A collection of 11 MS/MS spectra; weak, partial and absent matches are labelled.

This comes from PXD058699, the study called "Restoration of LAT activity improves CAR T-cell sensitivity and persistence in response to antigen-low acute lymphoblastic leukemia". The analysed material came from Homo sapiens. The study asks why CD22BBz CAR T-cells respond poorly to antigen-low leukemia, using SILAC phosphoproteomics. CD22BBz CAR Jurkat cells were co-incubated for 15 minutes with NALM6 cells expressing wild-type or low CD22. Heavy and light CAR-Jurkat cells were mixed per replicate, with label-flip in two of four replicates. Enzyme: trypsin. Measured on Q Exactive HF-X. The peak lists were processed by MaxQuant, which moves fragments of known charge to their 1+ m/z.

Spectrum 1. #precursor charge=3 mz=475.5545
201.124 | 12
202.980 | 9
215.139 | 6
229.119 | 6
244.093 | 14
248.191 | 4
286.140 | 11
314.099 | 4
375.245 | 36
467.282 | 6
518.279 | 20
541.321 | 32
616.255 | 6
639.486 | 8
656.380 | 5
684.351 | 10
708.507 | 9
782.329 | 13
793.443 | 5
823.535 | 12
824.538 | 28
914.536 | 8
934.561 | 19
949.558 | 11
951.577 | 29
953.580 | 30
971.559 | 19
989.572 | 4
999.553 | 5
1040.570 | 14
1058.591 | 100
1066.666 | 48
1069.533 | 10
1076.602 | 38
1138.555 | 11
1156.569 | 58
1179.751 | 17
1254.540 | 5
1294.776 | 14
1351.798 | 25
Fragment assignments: y3 375.245 | y10 1254.540 | y5-H3PO4 541.321 | y9-H3PO4 989.572 | y9-H2O 1069.533 | y10-H3PO4 1156.569
Suggested sequence: GLS[Phospho]GQR[Label:13C(6)]TPS[Phospho]PPR[Label:13C(6)]
ID confidence: toss-up, 50%
Runners-up: GLSGQR[Label:13C(6)]T[Phospho]PS[Phospho]PPR[Label:13C(6)] (long shot, 30%); GLS[Phospho]GQR[Label:13C(6)]T[Phospho]PSPPR[Label:13C(6)] (long shot, 5%)
Localization is not certain.

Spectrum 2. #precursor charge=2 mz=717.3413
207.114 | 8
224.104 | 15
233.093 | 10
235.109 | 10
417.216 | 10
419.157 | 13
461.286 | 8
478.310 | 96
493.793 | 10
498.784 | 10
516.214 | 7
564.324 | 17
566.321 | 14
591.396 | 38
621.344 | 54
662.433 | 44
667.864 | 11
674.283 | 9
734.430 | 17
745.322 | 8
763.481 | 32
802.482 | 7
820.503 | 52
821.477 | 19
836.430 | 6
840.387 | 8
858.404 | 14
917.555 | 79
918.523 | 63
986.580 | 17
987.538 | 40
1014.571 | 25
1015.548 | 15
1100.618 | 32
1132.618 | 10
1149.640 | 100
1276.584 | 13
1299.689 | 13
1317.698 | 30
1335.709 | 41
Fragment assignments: y4 478.310 | y5 591.396 | y6 662.433 | y7 763.481 | y8 820.503 | y9 917.555 | y4-NH3 461.286 | y10-H3PO4 986.580 | y10-H3PO4++ 493.793 | y11-H3PO4 1149.640 | b4-H3PO4 419.157 | b5-H3PO4 516.214 | b7-H3PO4 674.283 | b8-H3PO4 745.322 | b9-H3PO4 858.404
Suggested sequence: GEYS[Phospho]PGTALPSLR[Label:13C(6)]
ID confidence: near certain, 99%
Runners-up: -
Elemental formula: C53[13C]6H95N16O23P
Calculated mass: 1432.6695 Da
Explained intensity: 51%
Order taken from the database: G1-S4, P10-R13

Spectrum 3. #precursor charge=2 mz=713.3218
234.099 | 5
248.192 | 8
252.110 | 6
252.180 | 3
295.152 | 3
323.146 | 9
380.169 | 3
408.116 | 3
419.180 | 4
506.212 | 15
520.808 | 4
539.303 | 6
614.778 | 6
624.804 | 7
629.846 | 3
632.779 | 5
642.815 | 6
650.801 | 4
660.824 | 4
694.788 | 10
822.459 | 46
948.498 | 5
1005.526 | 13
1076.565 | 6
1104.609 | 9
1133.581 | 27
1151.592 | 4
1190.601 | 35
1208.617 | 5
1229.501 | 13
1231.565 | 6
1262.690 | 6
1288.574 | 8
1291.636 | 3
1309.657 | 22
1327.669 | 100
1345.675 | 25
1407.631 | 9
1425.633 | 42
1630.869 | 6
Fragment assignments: y2 252.180 | y4 539.303 | y7 822.459 | y12 1231.565 | y13 1288.574 | b3 252.110 | b4 323.146 | b5 380.169 | y9-H3PO4 948.498 | y10-H3PO4 1005.526 | y11-H3PO4 1076.565 | y12-H3PO4 1133.581 | y13-H3PO4 1190.601 | b3-H2O 234.099 | b6-H2O 419.180 | b7-H3PO4 506.212 | a4 295.152 | prec 1425.633
Suggested sequence: HGGAGGS[Phospho]PSVTWAR[Label:13C(6)]
ID confidence: near certain, 99%
Runners-up: -
Elemental formula: C51[13C]6H87N20O21P
Calculated mass: 1424.6294 Da
Explained intensity: 48%
Order taken from the database: G6-S7, P8-V10, T11-W12, A13-R14

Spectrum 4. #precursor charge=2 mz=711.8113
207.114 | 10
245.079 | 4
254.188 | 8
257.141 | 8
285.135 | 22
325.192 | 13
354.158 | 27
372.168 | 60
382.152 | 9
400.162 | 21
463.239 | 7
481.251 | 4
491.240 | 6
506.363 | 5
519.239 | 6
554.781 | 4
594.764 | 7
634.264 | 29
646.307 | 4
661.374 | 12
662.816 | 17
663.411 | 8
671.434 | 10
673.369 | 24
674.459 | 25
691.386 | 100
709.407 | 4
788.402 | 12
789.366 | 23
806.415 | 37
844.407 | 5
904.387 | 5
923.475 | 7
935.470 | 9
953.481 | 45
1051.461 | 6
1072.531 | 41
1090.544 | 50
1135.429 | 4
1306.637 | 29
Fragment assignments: y3 325.192 | y7 789.366 | y8 904.387 | y9 1051.461 | y10++ 594.764 | b3 372.168 | b4 519.239 | b5 634.264 | b7 844.407 | y5-H3PO4 481.251 | y7-H3PO4 691.386 | y8-H3PO4 806.415 | y9-H3PO4 953.481 | y10-H3PO4 1090.544 | b3-H2O 354.158 | a2 207.114 | a4 491.240 | prec-H3PO4++ 662.816 | int. FH-CO 257.141 | int. FH 285.135 | int. HFD 400.162
Suggested sequence: SFHFDPLSS[Phospho]GSR[Label:13C(6)]
ID confidence: likely, 65%
Runners-up: SFHFDPLS[Phospho]SGSR[Label:13C(6)] (long shot, 30%)
Localization is not certain.

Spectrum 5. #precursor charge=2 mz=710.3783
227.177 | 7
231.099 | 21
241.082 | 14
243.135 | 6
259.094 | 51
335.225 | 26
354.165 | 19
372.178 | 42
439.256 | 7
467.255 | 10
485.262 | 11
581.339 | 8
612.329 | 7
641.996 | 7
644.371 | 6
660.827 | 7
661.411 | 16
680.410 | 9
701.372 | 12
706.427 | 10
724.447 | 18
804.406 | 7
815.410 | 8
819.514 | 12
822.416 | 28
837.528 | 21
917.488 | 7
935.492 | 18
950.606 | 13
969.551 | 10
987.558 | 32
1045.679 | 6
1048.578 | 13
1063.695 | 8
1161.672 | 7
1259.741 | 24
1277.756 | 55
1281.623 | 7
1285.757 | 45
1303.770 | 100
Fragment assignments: y3 335.225 | y7 822.416 | y8 935.492 | y9 1048.578 | y10 1161.672 | y10++ 581.339 | b2 259.094 | b3 372.178 | b4 485.262 | y7-H2O 804.406 | y8-H3PO4 837.528 | y8-H2O 917.488 | y9-H3PO4 950.606 | y10-H3PO4 1063.695 | b2-H2O 241.082 | b3-H2O 354.165 | b4-H2O 467.255 | b9-H3PO4 987.558 | a2 231.099 | prec-H2O++ 701.372 | int. LL 227.177 | int. EL 243.135
Suggested sequence: EELLLGR[Label:13C(6)]TS[Phospho]PSK[Label:2H(4)]
ID confidence: likely, 75%
Runners-up: EELLLGR[Label:13C(6)]T[Phospho]SPSK[Label:2H(4)] (long shot, 15%)
Localization is not certain.

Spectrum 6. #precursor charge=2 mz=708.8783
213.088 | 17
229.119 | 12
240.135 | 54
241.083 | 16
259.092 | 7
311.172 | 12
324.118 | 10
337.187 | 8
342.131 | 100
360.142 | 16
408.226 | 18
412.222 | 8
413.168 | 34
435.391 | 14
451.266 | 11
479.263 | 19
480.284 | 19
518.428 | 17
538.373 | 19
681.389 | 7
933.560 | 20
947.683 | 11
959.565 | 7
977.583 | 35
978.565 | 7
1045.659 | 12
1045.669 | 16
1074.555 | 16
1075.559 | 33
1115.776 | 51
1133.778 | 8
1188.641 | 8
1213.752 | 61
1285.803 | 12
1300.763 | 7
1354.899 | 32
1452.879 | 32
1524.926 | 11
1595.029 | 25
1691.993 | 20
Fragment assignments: y4 538.373 | y9 1075.559 | y10 1188.641 | b2 229.119 | y9-H3PO4 977.583
Suggested sequence: LDIPTGTT[Phospho]PQR[Label:13C(6)]K[Label:2H(4)]
ID confidence: toss-up, 60%
Runners-up: LDIPTGT[Phospho]TPQR[Label:13C(6)]K[Label:2H(4)] (long shot, 20%); LDIPT[Phospho]GTTPQR[Label:13C(6)]K[Label:2H(4)] (long shot, 5%)
Localization is not certain.

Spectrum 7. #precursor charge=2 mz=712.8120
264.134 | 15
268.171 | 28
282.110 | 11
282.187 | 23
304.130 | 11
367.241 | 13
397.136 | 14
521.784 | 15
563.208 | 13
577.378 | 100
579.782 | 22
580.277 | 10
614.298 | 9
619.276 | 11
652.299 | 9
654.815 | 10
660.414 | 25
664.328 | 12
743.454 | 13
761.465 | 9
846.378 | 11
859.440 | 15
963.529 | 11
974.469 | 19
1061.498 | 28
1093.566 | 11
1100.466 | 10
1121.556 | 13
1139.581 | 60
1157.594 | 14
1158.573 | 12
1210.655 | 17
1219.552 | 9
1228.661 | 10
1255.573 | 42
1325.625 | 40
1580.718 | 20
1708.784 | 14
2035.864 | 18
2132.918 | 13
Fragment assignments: y2 268.171 | y3 367.241 | y5 577.378 | y7 859.440 | y8 974.469 | y9 1061.498 | y10++ 579.782 | y6-H3PO4 660.414 | y7-H3PO4 761.465 | y9-H3PO4 963.529 | y10++ M+1 580.277
Suggested sequence: VS[Phospho]PSDTT[Phospho]PLVSR[Label:13C(6)]
ID confidence: very likely, 95%
Runners-up: -
Elemental formula: C47[13C]6H93N15O26P2
Calculated mass: 1423.6093 Da
Explained intensity: 37%
Order taken from the database: V1-S2, T6-T7, P8-L9, S11-R12

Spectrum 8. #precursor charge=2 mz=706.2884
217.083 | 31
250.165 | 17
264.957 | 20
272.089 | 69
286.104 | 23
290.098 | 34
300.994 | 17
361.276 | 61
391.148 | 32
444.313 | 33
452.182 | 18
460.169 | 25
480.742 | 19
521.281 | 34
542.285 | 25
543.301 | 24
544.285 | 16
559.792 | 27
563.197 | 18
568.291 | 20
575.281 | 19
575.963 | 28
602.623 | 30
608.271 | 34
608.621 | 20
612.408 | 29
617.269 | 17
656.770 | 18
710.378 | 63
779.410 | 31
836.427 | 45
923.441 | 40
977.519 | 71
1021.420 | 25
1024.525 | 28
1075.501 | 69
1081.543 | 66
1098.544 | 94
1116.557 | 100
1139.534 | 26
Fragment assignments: y3 361.276 | y4 542.285 | y6 710.378 | y9 1021.420 | b3 290.098 | b4 391.148 | y4-H3PO4 444.313 | y6-H3PO4 612.408 | y7-H3PO4 779.410 | y8-H3PO4 836.427 | y9-H3PO4 923.441 | y10-H3PO4 1024.525 | y11-H3PO4 1139.534 | b3-H2O 272.089 | b5-H2O 460.169
Suggested sequence: SSDTSGS[Phospho]PAT[Phospho]PLK[Label:2H(4)]
ID confidence: near certain, 99%
Runners-up: -
Elemental formula: C51H84[2H]4N14O28P2
Calculated mass: 1410.5619 Da
Explained intensity: 40%
Order taken from the database: S1-D3, S5-S7, P8-A9, P11-K13

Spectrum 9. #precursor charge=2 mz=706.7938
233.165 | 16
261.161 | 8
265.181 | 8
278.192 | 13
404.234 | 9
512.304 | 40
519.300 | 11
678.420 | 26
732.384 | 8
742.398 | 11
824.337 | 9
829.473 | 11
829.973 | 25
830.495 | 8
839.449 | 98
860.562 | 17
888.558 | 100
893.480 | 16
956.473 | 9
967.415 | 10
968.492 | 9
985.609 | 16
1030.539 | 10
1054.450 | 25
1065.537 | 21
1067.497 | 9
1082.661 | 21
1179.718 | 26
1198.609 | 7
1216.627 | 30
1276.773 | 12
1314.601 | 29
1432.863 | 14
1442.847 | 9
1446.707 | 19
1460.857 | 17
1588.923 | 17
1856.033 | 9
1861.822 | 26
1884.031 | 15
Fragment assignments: y2 265.181 | b2 261.161 | y8-H3PO4 967.415 | y9-H3PO4 1054.450 | a2 233.165
Suggested sequence: FLSHS[Phospho]T[Phospho]DSLNK[Label:2H(4)]
ID confidence: toss-up, 40%
Runners-up: FLSHS[Phospho]TDS[Phospho]LNK[Label:2H(4)] (long shot, 25%); FLSHST[Phospho]DS[Phospho]LNK[Label:2H(4)] (long shot, 5%); FLS[Phospho]HS[Phospho]TDSLNK[Label:2H(4)] (long shot, 5%)
Localization is not certain.

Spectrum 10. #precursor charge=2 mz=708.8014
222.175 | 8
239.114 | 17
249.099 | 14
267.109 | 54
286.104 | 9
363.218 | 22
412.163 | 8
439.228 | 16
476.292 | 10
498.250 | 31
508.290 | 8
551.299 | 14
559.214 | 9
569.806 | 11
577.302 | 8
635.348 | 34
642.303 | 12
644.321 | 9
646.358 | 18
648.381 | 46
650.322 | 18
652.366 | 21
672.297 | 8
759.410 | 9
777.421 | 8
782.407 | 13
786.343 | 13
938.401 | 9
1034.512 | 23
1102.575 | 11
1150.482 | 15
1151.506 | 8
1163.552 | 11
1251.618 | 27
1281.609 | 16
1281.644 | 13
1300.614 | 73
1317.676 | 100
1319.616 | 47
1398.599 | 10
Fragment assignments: y3 363.218 | b2 267.109 | b4 559.214 | b5 672.297 | b6 786.343 | b2-H2O 249.099 | b3-H2O 412.163 | a2 239.114
Suggested sequence: HEYELNST[Phospho]PDK[Label:2H(4)]
ID confidence: toss-up, 55%
Runners-up: HEYELNS[Phospho]TPDK[Label:2H(4)] (toss-up, 40%)
Localization is not certain.

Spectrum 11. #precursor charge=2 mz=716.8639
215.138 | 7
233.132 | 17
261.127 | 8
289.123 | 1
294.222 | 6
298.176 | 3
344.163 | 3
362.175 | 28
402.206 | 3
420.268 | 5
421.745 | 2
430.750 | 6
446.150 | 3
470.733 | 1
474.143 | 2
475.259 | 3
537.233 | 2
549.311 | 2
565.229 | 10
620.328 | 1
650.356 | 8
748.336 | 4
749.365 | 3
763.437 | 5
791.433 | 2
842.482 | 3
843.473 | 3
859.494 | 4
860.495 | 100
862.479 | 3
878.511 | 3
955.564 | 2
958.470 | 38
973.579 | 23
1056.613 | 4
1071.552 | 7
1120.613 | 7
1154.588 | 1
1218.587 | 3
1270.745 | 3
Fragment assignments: y2 294.222 | y6 748.336 | y8 958.470 | y9 1071.552 | y10 1218.587 | b2 215.138 | b3 362.175 | b4 475.259 | y4-H3PO4 420.268 | y5-H3PO4 549.311 | y6-H3PO4 650.356 | y7-H3PO4 763.437 | y8-H3PO4 860.495 | y8-H3PO4++ 430.750 | y8-H2O++ 470.733 | y9-H3PO4 973.579 | y10-H3PO4 1120.613 | y10-CH4SO 1154.588 | b3-CH4SO 298.176 | b3-H2O 344.163 | int. LM[Oxidation]-CO 233.132 | int. LM[Oxidation] 261.127
Suggested sequence: TLM[Oxidation]LPLTEGS[Phospho]LR[Label:13C(6)]
ID confidence: very likely, 90%
Runners-up: TLM[Oxidation]LPLT[Phospho]EGSLR[Label:13C(6)] (long shot, 10%)
Localization is not certain.
Elemental formula: C52[13C]6H104N15O22PS
Calculated mass: 1431.7140 Da
Explained intensity: 84%
Order taken from the database: T1-L2, P5-L6, T7-S10, L11-R12